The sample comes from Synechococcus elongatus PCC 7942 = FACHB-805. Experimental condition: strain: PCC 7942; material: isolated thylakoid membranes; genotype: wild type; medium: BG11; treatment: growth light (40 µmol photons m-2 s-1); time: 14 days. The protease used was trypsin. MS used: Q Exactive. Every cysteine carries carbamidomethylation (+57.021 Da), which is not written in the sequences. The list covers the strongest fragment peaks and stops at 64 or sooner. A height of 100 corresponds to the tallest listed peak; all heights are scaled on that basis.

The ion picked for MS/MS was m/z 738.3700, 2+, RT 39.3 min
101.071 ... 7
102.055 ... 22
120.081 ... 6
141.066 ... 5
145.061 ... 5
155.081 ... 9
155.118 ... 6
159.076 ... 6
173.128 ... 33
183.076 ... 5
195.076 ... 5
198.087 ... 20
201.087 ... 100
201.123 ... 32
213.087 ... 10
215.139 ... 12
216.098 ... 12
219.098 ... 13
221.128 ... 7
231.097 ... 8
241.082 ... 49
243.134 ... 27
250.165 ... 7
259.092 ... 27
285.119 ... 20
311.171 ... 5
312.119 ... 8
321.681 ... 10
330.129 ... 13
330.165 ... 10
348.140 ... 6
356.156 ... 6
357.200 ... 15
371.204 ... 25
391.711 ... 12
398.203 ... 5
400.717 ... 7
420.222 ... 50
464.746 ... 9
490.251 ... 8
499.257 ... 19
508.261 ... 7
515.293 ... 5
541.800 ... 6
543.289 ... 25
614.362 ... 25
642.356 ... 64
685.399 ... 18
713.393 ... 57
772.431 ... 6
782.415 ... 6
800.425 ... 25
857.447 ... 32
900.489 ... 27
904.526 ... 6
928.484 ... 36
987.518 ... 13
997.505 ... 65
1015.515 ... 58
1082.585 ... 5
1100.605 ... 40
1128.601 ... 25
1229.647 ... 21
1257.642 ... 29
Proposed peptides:
#1 RVDTAVASGASLEEA (0.99)
PTMs: none; Chemical formula: C60H102N18O25; Calculated monoisotopic mass: 1474.7264 Da; Share of listed intensity explained: 89%; Backbone bonds with an ion: 10 of 14; Protein match: Photosystem II CP47 reaction center protein (psbB, P31094); Taxon: Synechococcus elongatus; Precursor neutral mass: 1474.725 Da; Termini: one end was not made by the enzyme; Residues the ladder does not order: R1-D3, T4-A5, E14-A15
Annotation: 102.055 immonium E, 141.066 int. AS-H2O, 145.061 int. SG, 159.076 int. AS, 173.128 int. SL-CO, 198.087 int. ASG-H2O, 201.087 y2-H2O, 201.123 int. SL, 215.139 int. LE-CO, 216.098 int. ASG, 219.098 y2, 231.097 int. EE-CO, 241.082 int. EE-H2O, 243.134 int. LE, 259.092 int. EE, 330.129 y3-H2O, 330.165 int. SLE, 348.140 y3, 357.200 b7 2+, 371.204 b3, 391.711 b8-H2O 2+, 400.717 b8 2+, 420.222 b9-H2O 2+, 464.746 b10 2+, 499.257 b11-H2O 2+, 508.261 b11 2+, 515.293 a5, 543.289 b5, 614.362 a6, 642.356 b6, 685.399 a7, 713.393 b7, 772.431 a8, 782.415 b8-H2O, 800.425 b8, 857.447 b9, 900.489 a10, 928.484 b10, 987.518 a11, 997.505 b11-H2O, 1015.515 b11, 1100.605 a12, 1128.601 b12, 1229.647 a13, 1257.642 b13